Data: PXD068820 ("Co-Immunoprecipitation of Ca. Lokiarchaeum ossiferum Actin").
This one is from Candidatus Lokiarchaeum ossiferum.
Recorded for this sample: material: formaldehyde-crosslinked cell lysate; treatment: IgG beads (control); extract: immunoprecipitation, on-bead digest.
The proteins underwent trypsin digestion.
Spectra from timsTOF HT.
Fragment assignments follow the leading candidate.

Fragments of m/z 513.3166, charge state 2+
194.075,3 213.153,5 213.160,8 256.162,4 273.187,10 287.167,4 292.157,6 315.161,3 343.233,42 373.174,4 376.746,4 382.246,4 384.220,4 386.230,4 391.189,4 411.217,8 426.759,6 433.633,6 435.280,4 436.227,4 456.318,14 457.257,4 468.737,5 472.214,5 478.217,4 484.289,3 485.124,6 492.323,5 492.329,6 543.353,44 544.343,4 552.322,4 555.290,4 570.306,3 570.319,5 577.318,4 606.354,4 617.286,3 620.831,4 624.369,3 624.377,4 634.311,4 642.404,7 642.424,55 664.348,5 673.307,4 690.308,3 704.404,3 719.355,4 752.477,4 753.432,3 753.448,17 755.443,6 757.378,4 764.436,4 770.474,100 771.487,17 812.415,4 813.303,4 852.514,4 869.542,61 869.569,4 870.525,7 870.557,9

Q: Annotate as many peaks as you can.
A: {"343.233": "y3 +PVK", "456.318": "y4 +I", "543.353": "y5 +S", "642.424": "y6 +V", "770.474": "y7 +Q", "869.542": "y8 +V", "435.280": "y8++", "256.162": "b2 +[Carbamyl]-IV", "384.220": "b3 +Q", "570.319": "b5 +VS", "752.477": "y7-H2O", "753.448": "y7-NH3", "852.514": "y8-NH3", "426.759": "y8-NH3++", "552.322": "b5-H2O"}

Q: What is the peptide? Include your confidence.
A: [Carbamyl]-IVQVSIPVK (0.85); other (0.15)

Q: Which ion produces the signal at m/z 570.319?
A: The peak at m/z 570.319 comes from b5, that is, the first 5 residues (IVQVS), charge 1+.

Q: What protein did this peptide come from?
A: Glutamate dehydrogenase (NEF87_004432, A0ABY6HZ48), residues 38 to 46.

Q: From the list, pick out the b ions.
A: b2, b3 and b5.

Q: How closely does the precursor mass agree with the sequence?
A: Calculation gives m/z 513.3213, hence an error of -9.2 ppm.